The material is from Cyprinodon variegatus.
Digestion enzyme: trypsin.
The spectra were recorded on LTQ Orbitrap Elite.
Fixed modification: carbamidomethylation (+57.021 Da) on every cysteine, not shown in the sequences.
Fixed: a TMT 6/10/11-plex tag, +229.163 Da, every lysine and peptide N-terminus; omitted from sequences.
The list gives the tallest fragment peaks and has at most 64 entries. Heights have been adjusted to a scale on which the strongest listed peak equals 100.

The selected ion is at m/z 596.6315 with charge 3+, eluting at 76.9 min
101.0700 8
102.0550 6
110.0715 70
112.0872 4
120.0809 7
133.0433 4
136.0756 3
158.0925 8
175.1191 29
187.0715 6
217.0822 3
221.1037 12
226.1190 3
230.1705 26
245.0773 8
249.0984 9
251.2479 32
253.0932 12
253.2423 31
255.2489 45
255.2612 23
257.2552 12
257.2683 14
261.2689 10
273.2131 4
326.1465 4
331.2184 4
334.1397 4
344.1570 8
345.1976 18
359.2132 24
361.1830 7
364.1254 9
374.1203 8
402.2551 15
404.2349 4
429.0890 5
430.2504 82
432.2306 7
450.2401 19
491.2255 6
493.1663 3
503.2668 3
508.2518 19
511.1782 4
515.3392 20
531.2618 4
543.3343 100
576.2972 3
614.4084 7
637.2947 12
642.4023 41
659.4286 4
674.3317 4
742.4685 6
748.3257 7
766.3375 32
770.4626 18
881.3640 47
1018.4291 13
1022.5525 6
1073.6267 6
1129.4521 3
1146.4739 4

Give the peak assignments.
175.1191 = y1 +R | 361.1830 = y3 +GE | 508.2518 = y4 +F | 637.2947 = y5 +E | 766.3375 = y6 +E | 881.3640 = y7 +D | 1018.4291 = y8 +H | 1146.4739 = y9 +Q | 359.2132 = b1 +E | 430.2504 = b2 +A | 543.3343 = b3 +L | 642.4023 = b4 +V | 770.4626 = b5 +Q | 1022.5525 = b7 +HD | 576.2972 = b8²⁺ +E | 158.0925 = y1-NH3 | 344.1570 = y3-NH3 | 491.2255 = y4-NH3 | 748.3257 = y6-H2O | 1129.4521 = y9-NH3 | 503.2668 = b7-NH3²⁺ | 331.2184 = a1 | 402.2551 = a2 | 515.3392 = a3 | 614.4084 = a4 | 742.4685 = a5 | 187.0715 = internal GE | 217.0822 = internal DE-CO | 245.0773 = internal DE | 253.0932 = internal HD | 334.1397 = internal EFG | 374.1203 = internal DEE | 511.1782 = internal HDEE | 101.0700 = immonium Q | 102.0550 = immonium E | 110.0715 = immonium H | 112.0872 = immonium R-NH3 | 120.0809 = immonium F | 230.1705 = whole tag

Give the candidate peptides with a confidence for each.
EALVQHDEEFGER, 99%

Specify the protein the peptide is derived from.
Uncharacterized protein (A0A3Q2G2J9), residues 97 to 109.

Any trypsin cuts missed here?
No, none.

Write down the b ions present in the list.
b1, b2, b3, b4, b5, b7 and b8.

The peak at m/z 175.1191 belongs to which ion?
mz=175.1191; ion=y1; description=the last residue (R), charge 1+